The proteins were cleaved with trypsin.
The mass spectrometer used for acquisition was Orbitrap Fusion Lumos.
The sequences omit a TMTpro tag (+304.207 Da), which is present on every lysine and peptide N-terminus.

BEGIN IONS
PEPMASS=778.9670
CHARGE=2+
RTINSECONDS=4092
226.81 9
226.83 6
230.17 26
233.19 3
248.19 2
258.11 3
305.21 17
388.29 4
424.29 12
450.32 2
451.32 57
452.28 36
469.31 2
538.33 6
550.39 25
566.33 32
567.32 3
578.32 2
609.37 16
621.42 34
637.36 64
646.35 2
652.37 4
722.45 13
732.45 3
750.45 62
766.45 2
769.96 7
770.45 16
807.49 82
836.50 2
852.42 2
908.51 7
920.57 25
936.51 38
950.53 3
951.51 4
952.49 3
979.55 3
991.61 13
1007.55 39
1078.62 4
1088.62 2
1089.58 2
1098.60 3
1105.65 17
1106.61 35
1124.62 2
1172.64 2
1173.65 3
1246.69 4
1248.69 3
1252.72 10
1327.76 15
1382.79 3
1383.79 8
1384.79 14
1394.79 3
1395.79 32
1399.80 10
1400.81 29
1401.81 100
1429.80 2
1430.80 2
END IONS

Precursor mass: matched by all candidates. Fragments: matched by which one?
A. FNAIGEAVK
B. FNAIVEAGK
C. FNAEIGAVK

Candidate A. The b and y ion matches total 14 for A, 10 for B and 12 for C.

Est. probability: 99%
Interpreted peaks: 258.11 internal GEA, 305.21 tag ion, 424.29 a(1), 451.32 y(1), 452.28 b(1), 538.33 a(2), 550.39 y(2), 566.33 b(2), 609.37 a(3), 621.42 y(3), 637.36 b(3), 722.45 a(4), 732.45 y(4)-H2O, 750.45 b(4), 769.96 precursor-H2O++, 770.45 precursor-NH3++, 807.49 y(5), 908.51 a(6), 920.57 y(6), 936.51 b(6), 979.55 a(7), 991.61 y(7), 1007.55 b(7), 1078.62 a(8), 1089.58 b(8)-NH3, 1105.65 y(8), 1106.61 b(8)